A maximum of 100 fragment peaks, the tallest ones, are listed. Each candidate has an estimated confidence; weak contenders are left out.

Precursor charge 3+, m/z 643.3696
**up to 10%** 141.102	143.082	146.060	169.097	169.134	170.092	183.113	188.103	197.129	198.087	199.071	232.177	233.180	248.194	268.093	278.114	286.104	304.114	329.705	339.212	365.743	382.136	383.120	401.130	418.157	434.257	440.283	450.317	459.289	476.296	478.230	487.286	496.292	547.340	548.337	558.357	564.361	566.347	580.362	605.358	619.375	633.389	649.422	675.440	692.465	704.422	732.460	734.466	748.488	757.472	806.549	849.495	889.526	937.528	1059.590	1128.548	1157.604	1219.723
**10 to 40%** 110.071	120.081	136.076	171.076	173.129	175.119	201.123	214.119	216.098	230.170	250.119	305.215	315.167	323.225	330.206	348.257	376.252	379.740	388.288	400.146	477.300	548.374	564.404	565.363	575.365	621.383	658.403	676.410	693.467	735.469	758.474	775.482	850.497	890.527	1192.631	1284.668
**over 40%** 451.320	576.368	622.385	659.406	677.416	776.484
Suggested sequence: [TMTpro]-ATVTVNTSDLGNK[TMTpro] (confidence 99%)
Modified residues: a TMTpro tag on the N-terminus and a TMTpro tag on K13
Formula: C70[13C]14H144N18[15N]4O28
Calculated mass: 1927.0872 Da
Mass error: -0.1 ppm
Backbone bonds with an ion: 12 of 12
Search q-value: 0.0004
Fragment assignments: int TV-CO = 173.129 | int TV-H2O = 183.113 | int NT-CO = 188.103 | int NT-H2O = 198.087 | int TV = 201.123 | int VN = 214.119 | int NT = 216.098 | int TSD-H2O = 286.104 | int TSD = 304.114 | whole tag = 305.215 | int TVN = 315.167 | a_1+ = 348.257 | b_1+ = 376.252 | int NTSD = 418.157 | y_1+ = 451.320 | b_2-H2O+ = 459.289 | b_2+ = 477.300 | y_2-NH3+ = 548.337 | a_3+ = 548.374 | b_3-H2O+ = 558.357 | y_2+ = 565.363 | b_3+ = 576.368 | y_3-NH3+ = 605.358 | y_3+ = 622.385 | a_4+ = 649.422 | b_4-H2O+ = 659.406 | b_4+ = 677.416 | y_4+ = 735.469 | a_5+ = 748.488 | b_5-H2O+ = 758.474 | b_5+ = 776.484 | y_5+ = 850.497 | b_6+ = 890.527 | y_6+ = 937.528

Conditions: Sampled organism(s): Rattus norvegicus. The sample: material: hippocampus; time: young adult (8 weeks old at start); tmt mix: ethanol gavage and water gavage rats; fraction: 4. Enzymatic digestion was performed using trypsin. MS/MS acquired on Q Exactive HF.